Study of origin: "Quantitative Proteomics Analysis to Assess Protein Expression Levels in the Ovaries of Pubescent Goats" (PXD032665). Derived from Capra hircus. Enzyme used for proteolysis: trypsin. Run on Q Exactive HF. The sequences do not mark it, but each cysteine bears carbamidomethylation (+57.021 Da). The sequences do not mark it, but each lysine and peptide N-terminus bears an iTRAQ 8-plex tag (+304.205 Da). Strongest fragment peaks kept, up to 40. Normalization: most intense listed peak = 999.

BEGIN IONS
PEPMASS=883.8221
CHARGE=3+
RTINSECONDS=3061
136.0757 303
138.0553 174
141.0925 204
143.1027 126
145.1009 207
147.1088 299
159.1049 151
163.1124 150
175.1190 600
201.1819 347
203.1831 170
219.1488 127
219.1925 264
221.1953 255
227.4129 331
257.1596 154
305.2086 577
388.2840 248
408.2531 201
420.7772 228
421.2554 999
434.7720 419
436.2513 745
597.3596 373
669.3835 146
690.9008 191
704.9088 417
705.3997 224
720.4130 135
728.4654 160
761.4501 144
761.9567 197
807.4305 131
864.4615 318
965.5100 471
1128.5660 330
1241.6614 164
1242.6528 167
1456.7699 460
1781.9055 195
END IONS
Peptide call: MKPLDGSALYTGSALDFVR [high, 99%]
Mods: only the fixed ones
Monoisotopic mass: 2648.4457 Da
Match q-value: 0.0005
Measured neutral mass: 2648.444 Da
Order not shown by the fragments: P3-D5, G6-S7, A14-D16, F17-V18
Peak annotations: 136.0757 Imm-Y; 175.1190 y1; 257.1596 y2-17; 408.2531 a1; 421.2554 y3; 434.7720 b2^2+; 436.2513 b1; 597.3596 b5^2+; 669.3835 b7^2+; 704.9088 b8^2+; 720.4130 y6; 761.4501 b9^2+; 761.9567 b9^2+ isotope; 807.4305 y7; 864.4615 y8; 965.5100 y9; 1128.5660 y10; 1241.6614 y11; 1456.7699 y14; 1781.9055 y17